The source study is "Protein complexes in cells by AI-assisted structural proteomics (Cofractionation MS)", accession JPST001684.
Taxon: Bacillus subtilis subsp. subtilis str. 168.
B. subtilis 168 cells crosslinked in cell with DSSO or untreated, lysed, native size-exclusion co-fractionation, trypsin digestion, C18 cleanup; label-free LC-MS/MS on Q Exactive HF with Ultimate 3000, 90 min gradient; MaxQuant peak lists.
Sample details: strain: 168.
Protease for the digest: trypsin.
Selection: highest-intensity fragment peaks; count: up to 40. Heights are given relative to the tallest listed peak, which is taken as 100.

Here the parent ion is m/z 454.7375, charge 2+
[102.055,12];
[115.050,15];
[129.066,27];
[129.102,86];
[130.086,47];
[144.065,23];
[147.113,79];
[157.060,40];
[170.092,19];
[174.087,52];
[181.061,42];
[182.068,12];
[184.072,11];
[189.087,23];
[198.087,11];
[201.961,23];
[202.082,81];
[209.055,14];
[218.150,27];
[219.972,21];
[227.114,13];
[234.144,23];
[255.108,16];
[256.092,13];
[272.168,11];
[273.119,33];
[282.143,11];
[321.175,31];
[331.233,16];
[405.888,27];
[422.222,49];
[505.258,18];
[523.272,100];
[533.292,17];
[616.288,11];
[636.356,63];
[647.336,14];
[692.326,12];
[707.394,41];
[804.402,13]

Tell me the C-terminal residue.
Residue: lysine (K).

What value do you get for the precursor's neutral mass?
Computed: 907.460 Da. Method: (m/z − 1.00728) × 2.

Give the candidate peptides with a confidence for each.
NSAITTSSK
Assignment confidence: very high

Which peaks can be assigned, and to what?
147.11,y1
234.14,y2
321.18,y3
422.22,y4
523.27,y5
636.36,y6
707.39,y7
202.08,b2
273.12,b3
129.10,y1-H2O
130.09,y1-NH3
505.26,y5-H2O
184.07,b2-H2O
255.11,b3-H2O
256.09,b3-NH3
174.09,a2
189.09,internal TS